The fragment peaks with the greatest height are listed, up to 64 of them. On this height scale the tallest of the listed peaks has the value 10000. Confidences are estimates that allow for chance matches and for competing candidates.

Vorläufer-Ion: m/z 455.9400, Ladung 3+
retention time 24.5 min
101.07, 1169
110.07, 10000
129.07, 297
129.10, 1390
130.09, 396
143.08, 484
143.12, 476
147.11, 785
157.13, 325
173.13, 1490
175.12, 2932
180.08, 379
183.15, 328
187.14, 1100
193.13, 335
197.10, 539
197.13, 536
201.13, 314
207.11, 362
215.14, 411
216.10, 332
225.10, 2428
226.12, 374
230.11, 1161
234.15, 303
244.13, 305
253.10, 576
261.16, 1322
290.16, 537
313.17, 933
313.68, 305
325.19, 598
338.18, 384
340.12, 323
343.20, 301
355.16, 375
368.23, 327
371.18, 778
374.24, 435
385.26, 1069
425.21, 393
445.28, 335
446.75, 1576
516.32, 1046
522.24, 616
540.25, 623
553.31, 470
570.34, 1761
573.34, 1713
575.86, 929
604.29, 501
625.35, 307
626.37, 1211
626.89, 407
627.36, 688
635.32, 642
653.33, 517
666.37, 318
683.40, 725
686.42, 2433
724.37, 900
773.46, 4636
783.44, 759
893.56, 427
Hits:
1) NTTRPIINAPIR, 99%
Modifications: none; Molecular formula: C59H104N20O17; Calculated monoisotopic mass: 1364.7888 Da; Matched intensity: 18%; Backbone bonds with an ion: 5 of 11; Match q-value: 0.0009; Species: Saccharomyces cerevisiae; Order not shown by the fragments: N1-T2, T3-R4, P5-I7, N8-A9, P10-I11
What each peak is:
ion	m/z
y1	175.12
y3(2+)	193.13
b2	216.10
y3-17	368.23
y3	385.26
b8-18(2+)	446.75
y5-17	553.31
y5	570.34
y10(2+)	575.86
b6-17	666.37
prec(2+)	683.40
y8	893.56
Looks chimeric with: SLDHSIAQAAINK (3+, m/z 456.58): y1 147.11, b2 201.13, y2 261.16, y3 374.24, y4 445.28, y5 516.32, b5 540.25, b6 653.33, b7 724.37

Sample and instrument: The sample was prepared from Saccharomyces cerevisiae. Experimental condition: material: mitochondria; genotype: wild type; method: Orbitrap Exploris 480, DDA positive mode. Proteins were digested with trypsin. Tandem mass spectra were obtained by HCD.